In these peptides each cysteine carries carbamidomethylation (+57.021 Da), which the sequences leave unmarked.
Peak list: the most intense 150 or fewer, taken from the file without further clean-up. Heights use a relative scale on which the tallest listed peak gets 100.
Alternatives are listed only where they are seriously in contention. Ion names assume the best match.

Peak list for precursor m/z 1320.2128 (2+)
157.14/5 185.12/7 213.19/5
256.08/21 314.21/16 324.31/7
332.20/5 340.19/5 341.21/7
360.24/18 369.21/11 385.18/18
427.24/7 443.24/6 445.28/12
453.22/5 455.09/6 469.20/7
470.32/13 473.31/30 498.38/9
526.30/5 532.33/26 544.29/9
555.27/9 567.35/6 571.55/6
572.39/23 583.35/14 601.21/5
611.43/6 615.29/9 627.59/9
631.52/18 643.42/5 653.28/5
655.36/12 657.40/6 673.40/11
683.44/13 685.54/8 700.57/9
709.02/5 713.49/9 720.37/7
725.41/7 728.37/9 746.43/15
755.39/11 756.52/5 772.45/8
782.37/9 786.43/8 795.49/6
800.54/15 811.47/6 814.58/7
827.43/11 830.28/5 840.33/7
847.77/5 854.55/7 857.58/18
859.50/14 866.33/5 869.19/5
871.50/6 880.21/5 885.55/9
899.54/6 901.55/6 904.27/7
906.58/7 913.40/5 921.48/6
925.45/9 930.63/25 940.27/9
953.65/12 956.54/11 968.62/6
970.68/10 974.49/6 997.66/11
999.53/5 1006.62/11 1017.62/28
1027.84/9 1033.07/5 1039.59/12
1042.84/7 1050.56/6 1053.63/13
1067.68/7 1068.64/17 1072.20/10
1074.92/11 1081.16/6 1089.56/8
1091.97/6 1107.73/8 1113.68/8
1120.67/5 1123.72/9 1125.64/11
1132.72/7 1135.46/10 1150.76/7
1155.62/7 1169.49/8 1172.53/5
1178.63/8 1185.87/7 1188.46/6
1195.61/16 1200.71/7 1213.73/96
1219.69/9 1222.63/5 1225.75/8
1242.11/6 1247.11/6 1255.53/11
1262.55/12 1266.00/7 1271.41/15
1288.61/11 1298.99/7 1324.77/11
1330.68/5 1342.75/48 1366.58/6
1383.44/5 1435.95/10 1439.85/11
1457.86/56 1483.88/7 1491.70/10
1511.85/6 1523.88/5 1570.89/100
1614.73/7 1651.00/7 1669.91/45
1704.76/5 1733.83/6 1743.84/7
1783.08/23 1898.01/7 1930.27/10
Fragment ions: 445.28 y4; 532.33 y5; 631.52 y6; 746.43 y7; 859.50 y8; 930.63 y9; 1017.62 y10; 1213.73 y12; 1342.75 y13; 1457.86 y14; 1570.89 y15; 1669.91 y16; 1783.08 y17; 185.12 b2; 256.08 b3; 369.21 b4; 498.38 b5; 857.58 b8; 970.68 b9; 1523.88 b14; 427.24 y4-H2O; 728.37 y7-H2O; 999.53 y10-H2O; 1324.77 y13-H2O; 157.14 a2; 341.21 a4; 470.32 a5; 567.35 a6
Rank 1: ALALEPDFLVLDEPVSALDVSVQAK
Chance of being right: 99%
Runners-up: -
Modifications: none
Precursor mass error: +0.2 ppm
Backbone bonds with an ion: 18 of 24
Measured neutral mass: 2638.411 Da

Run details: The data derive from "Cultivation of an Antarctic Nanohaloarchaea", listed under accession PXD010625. Proteins were subjected to digestion with trypsin. The spectra were recorded on Orbitrap Fusion Lumos. Low-resolution MS/MS; allow 0.5 m/z on fragment masses.